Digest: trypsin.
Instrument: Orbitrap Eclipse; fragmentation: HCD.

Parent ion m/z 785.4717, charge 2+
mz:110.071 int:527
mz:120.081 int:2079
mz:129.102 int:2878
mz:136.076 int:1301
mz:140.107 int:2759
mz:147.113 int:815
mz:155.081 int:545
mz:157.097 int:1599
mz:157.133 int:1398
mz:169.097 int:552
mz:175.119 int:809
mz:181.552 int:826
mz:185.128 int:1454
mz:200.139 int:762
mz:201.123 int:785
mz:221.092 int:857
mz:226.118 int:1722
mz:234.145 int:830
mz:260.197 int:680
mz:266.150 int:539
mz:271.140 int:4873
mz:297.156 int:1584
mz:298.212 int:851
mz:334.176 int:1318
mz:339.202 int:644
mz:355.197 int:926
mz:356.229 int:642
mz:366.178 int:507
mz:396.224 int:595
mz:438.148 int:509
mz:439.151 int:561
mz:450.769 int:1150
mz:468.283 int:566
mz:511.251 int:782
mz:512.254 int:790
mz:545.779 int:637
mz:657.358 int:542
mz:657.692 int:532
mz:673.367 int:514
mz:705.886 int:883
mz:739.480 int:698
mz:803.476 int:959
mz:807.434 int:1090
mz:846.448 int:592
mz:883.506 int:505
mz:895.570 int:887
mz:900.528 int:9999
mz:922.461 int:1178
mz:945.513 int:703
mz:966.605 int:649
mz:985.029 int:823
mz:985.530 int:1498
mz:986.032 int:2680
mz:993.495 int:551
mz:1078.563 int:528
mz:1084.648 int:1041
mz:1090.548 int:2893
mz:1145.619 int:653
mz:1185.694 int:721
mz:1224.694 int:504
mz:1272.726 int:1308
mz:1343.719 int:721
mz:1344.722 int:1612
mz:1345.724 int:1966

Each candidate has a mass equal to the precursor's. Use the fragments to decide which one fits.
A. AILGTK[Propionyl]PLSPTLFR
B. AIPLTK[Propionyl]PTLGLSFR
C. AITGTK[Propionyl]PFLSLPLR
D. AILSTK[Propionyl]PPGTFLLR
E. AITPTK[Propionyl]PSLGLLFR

AILSTK[Propionyl]PPGTFLLR, labeled D. How many b and y ions does each candidate match? 4 for A, 2 for B, 3 for C, 9 for D and 2 for E.

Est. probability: 0.90
Peak annotations: imm(F) = 120.081, a2 = 157.133, y1 = 175.119, b2 = 185.128, b3 = 298.212, y8++ = 450.769, b5-H2O = 468.283, y7 = 803.476, y8-NH3 = 883.506, y8 = 900.528, y9 = 1084.648, y10 = 1185.694, y11 = 1272.726